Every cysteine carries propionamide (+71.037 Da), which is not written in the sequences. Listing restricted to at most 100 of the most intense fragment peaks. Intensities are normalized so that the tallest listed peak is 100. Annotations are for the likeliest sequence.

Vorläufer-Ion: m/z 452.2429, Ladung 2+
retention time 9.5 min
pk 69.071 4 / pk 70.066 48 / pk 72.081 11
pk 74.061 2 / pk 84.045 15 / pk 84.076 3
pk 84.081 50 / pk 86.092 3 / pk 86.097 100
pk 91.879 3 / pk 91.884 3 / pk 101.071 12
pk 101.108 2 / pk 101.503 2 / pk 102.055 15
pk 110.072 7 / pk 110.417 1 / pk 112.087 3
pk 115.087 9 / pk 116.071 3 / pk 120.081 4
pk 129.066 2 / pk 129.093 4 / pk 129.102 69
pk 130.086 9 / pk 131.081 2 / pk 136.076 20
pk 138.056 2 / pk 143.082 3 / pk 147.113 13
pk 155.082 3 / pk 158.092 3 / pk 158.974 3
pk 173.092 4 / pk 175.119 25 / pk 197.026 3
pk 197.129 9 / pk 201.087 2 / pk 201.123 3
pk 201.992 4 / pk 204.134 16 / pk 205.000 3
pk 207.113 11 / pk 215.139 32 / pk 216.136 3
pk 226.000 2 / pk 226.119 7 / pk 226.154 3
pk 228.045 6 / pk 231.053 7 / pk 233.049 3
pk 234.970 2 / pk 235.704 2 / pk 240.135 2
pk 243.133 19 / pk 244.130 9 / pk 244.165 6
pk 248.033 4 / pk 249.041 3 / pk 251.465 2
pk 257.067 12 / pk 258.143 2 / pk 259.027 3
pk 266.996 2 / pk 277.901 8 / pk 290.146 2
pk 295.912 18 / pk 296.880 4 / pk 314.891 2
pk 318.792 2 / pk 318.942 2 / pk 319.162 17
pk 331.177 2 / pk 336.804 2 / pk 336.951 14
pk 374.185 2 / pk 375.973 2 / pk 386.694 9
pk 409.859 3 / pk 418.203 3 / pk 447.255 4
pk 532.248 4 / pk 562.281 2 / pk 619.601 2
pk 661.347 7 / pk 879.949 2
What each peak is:
- 72.081: V immonium
- 84.045: E-H2O immonium
- 84.081: K-NH3 immonium
- 86.097: L/I immonium
- 101.108: K immonium
- 102.055: E immonium
- 129.102: y1-H2O
- 130.086: y1-NH3
- 147.113: y1
- 204.134: y2
- 215.139: a2
- 243.133: b2
- 319.162: y3
- 331.177: y6++
- 386.694: y7-H2O++
- 447.255: y4
- 562.281: y5
- 661.347: y6
Ranked matches:
1) IEVDKN[+0.9840]GK | near certain
Mods: deamidation on N6
Calculated mass: 902.4709 Da
Precursor mass error: +0.4 ppm
Intensity explained: 52%
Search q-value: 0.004
From protein: Versican core protein (VCAN, P13611)
Residues: 69-76
Taxon: Homo sapiens
Measured neutral mass: 902.471 Da
Residues the ladder does not order: I1-E2

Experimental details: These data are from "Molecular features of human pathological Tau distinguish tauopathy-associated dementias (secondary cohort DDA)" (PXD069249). The sample was obtained from Homo sapiens. Sample conditions: material: brain tissue, Brodmann area 39; extract: sarkosyl-insoluble fraction; clinical group: corticobasal degeneration. Digest: trypsin. Spectra from Q Exactive HF, fragmentation method HCD.